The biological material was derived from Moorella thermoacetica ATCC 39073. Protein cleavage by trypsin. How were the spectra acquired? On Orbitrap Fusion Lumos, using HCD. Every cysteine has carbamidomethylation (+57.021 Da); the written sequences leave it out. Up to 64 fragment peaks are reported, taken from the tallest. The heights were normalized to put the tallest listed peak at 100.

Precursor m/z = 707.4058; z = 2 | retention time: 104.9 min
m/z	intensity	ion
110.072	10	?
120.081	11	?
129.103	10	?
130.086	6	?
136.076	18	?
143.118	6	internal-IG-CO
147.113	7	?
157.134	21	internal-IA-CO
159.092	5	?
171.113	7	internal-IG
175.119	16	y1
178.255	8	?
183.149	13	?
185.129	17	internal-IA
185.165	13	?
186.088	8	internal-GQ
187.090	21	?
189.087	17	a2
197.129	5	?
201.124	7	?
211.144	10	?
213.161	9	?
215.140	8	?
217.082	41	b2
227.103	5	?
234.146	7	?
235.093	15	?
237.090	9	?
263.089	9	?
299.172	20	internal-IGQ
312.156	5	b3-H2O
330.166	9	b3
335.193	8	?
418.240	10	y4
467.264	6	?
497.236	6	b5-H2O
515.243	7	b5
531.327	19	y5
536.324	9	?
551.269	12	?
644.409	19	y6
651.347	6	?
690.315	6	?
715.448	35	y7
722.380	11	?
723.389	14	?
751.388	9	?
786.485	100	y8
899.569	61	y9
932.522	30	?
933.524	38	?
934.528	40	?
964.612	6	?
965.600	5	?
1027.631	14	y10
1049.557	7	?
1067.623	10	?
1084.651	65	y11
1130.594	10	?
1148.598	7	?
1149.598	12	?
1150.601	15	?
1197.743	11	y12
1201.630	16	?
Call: SEIGQIAAILATAR (99%)
Molecular formula: C61H108N18O20 | Theoretical neutral mass: 1412.7987 Da | Explained intensity: 51% | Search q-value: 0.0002 | From protein: Phosphoesterase, RecJ-like protein (Moth_1052, Q2RJM3) | Location: 4-17 | Measured neutral mass: 1412.797 Da | Specificity: one end was not made by the enzyme | Stretches of unproven order: S1-E2, A11-A13